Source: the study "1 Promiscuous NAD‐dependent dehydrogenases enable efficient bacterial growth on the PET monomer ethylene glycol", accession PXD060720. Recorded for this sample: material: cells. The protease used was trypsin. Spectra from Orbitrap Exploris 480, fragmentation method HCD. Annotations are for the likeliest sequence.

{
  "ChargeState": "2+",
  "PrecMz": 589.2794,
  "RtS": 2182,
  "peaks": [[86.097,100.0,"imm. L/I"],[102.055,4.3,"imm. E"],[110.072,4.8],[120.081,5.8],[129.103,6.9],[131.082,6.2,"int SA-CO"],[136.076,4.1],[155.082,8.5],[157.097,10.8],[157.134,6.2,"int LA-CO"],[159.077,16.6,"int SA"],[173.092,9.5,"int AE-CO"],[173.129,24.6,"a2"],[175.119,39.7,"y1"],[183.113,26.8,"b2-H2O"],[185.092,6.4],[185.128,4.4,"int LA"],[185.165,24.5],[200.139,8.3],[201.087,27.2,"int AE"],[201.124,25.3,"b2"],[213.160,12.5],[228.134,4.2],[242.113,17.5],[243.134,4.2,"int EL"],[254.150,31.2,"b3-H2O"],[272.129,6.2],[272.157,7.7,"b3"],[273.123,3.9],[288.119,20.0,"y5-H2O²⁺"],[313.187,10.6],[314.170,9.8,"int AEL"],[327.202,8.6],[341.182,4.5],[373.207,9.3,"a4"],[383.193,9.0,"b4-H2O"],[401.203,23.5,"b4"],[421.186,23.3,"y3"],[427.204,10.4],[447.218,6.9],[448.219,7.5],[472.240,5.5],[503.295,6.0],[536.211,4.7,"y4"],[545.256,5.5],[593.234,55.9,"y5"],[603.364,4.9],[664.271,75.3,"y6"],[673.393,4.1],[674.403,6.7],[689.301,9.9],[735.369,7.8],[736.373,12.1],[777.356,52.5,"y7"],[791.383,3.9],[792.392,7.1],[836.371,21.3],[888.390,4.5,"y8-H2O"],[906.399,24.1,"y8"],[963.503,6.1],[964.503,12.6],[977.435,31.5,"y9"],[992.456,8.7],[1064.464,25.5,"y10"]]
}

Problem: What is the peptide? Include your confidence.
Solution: LSAELAGDMDR [0.99]
Probable co-eluting peptide: SPGVFFDHDR (2+), giving b2 = 185.092, b3 = 242.113, b4 = 341.182, y3 = 427.204, y5 = 689.301, y6 = 836.371, y8 = 992.456